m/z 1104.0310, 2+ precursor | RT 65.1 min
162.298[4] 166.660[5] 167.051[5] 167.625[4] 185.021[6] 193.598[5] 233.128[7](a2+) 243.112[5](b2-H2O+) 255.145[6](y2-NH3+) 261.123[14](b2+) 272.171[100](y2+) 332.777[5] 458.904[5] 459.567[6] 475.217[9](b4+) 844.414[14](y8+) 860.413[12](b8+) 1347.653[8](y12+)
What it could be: {"[Acetyl]-FAVDASNLFNEIGLTEGDPR": "40%", "none of these": "60%"}

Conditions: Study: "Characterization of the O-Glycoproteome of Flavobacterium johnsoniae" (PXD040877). The sample originates from Flavobacterium johnsoniae UW101. Conditions of this sample: strain: UW101; extract: SDS-PAGE gel bands, trypsin digest. The proteins were cleaved with trypsin. MS instrument: Orbitrap Fusion Lumos.